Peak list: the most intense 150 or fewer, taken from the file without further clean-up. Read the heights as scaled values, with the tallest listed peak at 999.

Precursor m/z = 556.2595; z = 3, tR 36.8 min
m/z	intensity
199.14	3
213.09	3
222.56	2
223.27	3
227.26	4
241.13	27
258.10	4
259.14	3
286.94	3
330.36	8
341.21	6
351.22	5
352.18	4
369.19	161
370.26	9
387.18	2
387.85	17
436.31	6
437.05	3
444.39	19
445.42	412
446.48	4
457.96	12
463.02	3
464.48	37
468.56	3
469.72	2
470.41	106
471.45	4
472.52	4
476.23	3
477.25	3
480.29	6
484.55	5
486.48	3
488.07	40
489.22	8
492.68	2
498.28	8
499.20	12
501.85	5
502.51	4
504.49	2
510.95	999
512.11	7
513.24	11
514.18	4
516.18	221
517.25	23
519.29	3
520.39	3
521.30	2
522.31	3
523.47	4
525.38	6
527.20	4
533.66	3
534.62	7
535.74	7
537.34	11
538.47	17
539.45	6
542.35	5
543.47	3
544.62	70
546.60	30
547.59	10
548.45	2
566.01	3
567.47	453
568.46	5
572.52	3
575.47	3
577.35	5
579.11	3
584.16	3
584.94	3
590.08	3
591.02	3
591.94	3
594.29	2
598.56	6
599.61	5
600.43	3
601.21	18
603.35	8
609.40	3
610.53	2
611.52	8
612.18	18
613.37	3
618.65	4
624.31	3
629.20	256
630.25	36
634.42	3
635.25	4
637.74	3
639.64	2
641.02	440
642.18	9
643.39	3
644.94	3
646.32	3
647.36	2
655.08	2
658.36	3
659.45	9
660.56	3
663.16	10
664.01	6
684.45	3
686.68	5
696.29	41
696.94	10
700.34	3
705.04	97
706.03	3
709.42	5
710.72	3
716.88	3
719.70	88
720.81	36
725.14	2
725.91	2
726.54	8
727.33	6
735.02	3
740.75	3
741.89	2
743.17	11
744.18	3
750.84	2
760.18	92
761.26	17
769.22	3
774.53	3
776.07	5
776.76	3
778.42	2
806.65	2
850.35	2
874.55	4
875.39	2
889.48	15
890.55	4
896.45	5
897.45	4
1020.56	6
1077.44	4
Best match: EEQFLMDDSKPAEK
Reliability: very high, 99%
Modifications: none
Formula: C71H111N17O27S
Precursor mass error: +0.6 ppm
Intensity explained: 74%
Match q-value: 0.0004
Observed mass: 1665.757 Da
Order not shown by the fragments: D7-K14
Peak annotations: 241.13 is b2-H2O | 369.19 is b3-H2O | 370.26 is b3-H2O isotope | 445.42 is y8 2+ | 470.41 is y12 3+ | 510.95 is y9 2+ | 516.18 is b4-H2O | 567.47 is y10 2+ | 629.20 is b5-H2O | 641.02 is y11 2+ | 705.04 is y12 2+

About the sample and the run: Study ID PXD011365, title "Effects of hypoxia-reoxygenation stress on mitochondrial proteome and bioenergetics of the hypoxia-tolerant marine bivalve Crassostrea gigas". The material is from Magallana gigas. Recorded for this sample: material: gill mitochondria. The protease here was trypsin. Acquired with CID fragmentation. MS2 resolution: low (0.5 m/z tolerance).